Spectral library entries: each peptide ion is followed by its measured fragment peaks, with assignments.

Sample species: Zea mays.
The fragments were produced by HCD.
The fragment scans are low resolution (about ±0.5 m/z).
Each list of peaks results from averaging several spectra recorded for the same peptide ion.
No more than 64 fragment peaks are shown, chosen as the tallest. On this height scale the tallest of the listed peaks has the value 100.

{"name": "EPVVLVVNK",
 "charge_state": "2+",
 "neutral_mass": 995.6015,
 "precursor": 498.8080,
 "Mz": [129.56, 130.34, 147.14, 169.17, 171.19, 172.25, 181.18, 185.20, 197.22, 198.36, 199.23, 209.18, 210.14, 213.21, 214.18, 226.19, 227.20, 243.23, 244.18, 261.21, 262.16, 267.23, 280.22, 281.23, 296.29, 308.24, 312.31, 313.25, 325.28, 326.23, 342.26, 343.28, 360.29, 361.28, 379.32, 380.27, 383.38, 406.68, 407.32, 408.27, 409.31, 411.34, 412.33, 426.33, 427.33, 434.59, 442.35, 459.36, 460.33, 492.37, 508.38, 510.44, 520.38, 521.35, 538.39, 555.46, 572.47, 573.43, 619.51, 654.51, 671.54, 672.51, 770.61, 771.61],
 "intensity": [26, 3, 18, 8, 52, 3, 31, 16, 7, 2, 24, 44, 3, 30, 9, 15, 4, 9, 17, 72, 6, 4, 31, 3, 3, 7, 28, 9, 6, 3, 3, 8, 62, 8, 51, 6, 5, 2, 43, 6, 2, 12, 3, 5, 4, 4, 3, 64, 9, 2, 2, 2, 13, 3, 2, 4, 100, 20, 2, 2, 48, 11, 22, 7],
 "annotation": ["", "", "y1", "", "", "", "", "", "", "", "a2", "b2-H2O", "", "", "", "", "b2", "y2-H2O", "y2-NH3", "y2", "", "", "", "", "", "b3-H2O", "", "", "", "b3", "y3-H2O", "y3-NH3", "y3", "y3 iso1", "", "", "", "", "b4-H2O", "b4-H2O iso1", "", "", "", "", "", "", "y4-NH3", "y4", "y4 iso1", "", "", "", "b5-H2O", "b5-H2O iso1", "b5", "y5-NH3", "y5", "y5 iso1", "b6-H2O", "y6-NH3", "y6", "y6 iso1", "y7", "y7 iso1"]}
Match probability: 0.99

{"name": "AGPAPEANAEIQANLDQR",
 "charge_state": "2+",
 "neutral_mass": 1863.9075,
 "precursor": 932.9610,
 "Mz": [129.10, 141.06, 147.16, 169.12, 175.16, 226.11, 227.18, 244.14, 256.05, 269.17, 297.09, 298.08, 303.27, 304.23, 466.25, 486.15, 531.35, 594.27, 595.30, 612.50, 634.26, 640.47, 643.57, 645.46, 689.82, 691.29, 708.39, 716.44, 725.53, 726.50, 743.51, 744.56, 776.53, 784.78, 785.40, 818.54, 827.49, 834.83, 842.02, 844.45, 845.47, 846.49, 869.31, 957.59, 958.65, 1038.70, 1086.67, 1087.60, 1122.70, 1123.62, 1130.56, 1157.70, 1158.62, 1159.64, 1214.38, 1266.82, 1271.66, 1272.66, 1342.70, 1343.74, 1551.89, 1568.82, 1569.83, 1570.90],
 "intensity": [15, 13, 19, 13, 32, 85, 45, 13, 12, 40, 28, 22, 93, 15, 17, 12, 18, 14, 23, 21, 16, 19, 13, 24, 14, 22, 16, 39, 33, 16, 31, 19, 36, 26, 29, 19, 19, 14, 13, 46, 22, 13, 20, 37, 18, 14, 26, 20, 32, 24, 14, 35, 24, 12, 12, 15, 25, 30, 33, 33, 13, 100, 69, 31],
 "annotation": ["b2", "", "", "", "y1", "b3", "", "", "", "a4", "b4", "", "y2", "", "", "", "y4", "b7", "", "", "", "", "", "y5", "", "b8-NH3", "b8", "y6", "", "", "", "", "", "", "", "", "y7-NH3", "", "", "y7", "y7 iso1", "", "", "y8", "y8 iso1", "", "y9", "y9 iso1", "", "", "", "y10", "y10 iso1", "", "", "", "y11", "", "y12", "y12 iso1", "", "y14", "y14 iso1", ""]}
Match probability: 0.99

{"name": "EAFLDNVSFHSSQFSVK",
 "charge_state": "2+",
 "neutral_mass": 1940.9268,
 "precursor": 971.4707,
 "Mz": [129.35, 130.11, 136.04, 137.92, 147.16, 173.13, 183.15, 201.11, 207.16, 214.19, 219.26, 233.23, 235.14, 246.19, 247.16, 330.25, 333.24, 340.25, 348.20, 376.23, 411.23, 443.39, 480.29, 515.32, 558.41, 576.47, 650.39, 674.44, 695.50, 721.55, 741.53, 771.47, 772.46, 782.50, 783.57, 789.49, 797.90, 821.49, 824.74, 849.47, 859.53, 871.75, 919.59, 920.55, 953.76, 962.72, 965.80, 987.67, 989.47, 1021.76, 1066.69, 1135.72, 1153.65, 1154.68, 1160.66, 1168.71, 1186.94, 1252.68, 1297.76, 1366.78, 1367.86, 1444.76, 1481.79, 1482.83],
 "intensity": [30, 13, 26, 14, 27, 15, 14, 48, 14, 15, 12, 12, 13, 13, 16, 14, 20, 15, 36, 17, 19, 12, 15, 33, 13, 12, 27, 17, 21, 18, 14, 14, 13, 40, 16, 12, 24, 15, 18, 18, 26, 25, 51, 33, 18, 46, 13, 13, 12, 26, 29, 15, 100, 41, 13, 28, 24, 20, 23, 21, 14, 16, 34, 24],
 "annotation": ["", "", "", "", "y1", "a2", "b2-H2O", "b2", "", "", "", "", "", "y2", "", "b3-H2O", "y3", "", "b3", "", "", "b4-H2O", "y4", "", "b5-H2O", "b5", "", "", "y6", "", "y13 2+", "b7-H2O", "", "y7", "y7 iso1", "b7", "y14 2+", "", "", "", "b8-NH3", "y15 2+", "y8", "y8 iso1", "", "precursor-H2O 2+", "", "", "", "", "y9", "", "y10", "y10 iso1", "b10", "", "", "y11", "", "y12", "y12 iso1", "b13-H2O", "y13", "y13 iso1"]}
Match probability: 0.99